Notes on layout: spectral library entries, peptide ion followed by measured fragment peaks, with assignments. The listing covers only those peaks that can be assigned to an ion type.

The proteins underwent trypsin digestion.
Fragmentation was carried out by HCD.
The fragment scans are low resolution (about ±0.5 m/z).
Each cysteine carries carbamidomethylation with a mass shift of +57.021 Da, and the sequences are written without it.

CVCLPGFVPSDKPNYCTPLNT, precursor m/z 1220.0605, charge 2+
(420.11 100) <b3>
(329.05 56) <y3-H2O>
(260.03 51) <b2>
(232.08 50) <a2>
(1506.59 32) <y13>
(444.20 24) <y4>
(1079.38 18) <y9>
(533.09 14) <b4>
(1907.73 14) <y17 isotope>
(234.10 11) <y2>
(1507.51 11) <y13 isotope>
(1906.81 11) <y17>
(421.14 10) <b3 isotope>
(545.24 10) <y5>
(392.03 9) <a3>
(1207.48 9) <y10>
(905.31 8) <a8 or y16++>
(834.29 8) <b7>
(1489.59 7) <y13-NH3>
Confidence: 0.99

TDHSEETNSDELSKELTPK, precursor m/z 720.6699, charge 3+
(244.10 100) <y2>
(802.39 52) <y7>
(177.97 50) <b3++>
(354.07 37) <b3>
(1116.35 32) <b10>
(226.16 31) <y2-H2O>
(587.22 29) <y5>
(1245.43 25) <b11>
(699.26 24) <b6>
(217.03 24) <b2>
(345.13 23) <y3>
(1246.47 21) <b11 isotope>
(915.55 21) <y8>
(569.20 21) <y5-H2O>
(697.41 19) <y6-H2O>
(860.53 18) <y15++>
(458.24 18) <y4>
(1227.37 17) <b11-H2O>
(147.10 17) <y1>
(454.23 17) <y12+++>
Confidence: 0.99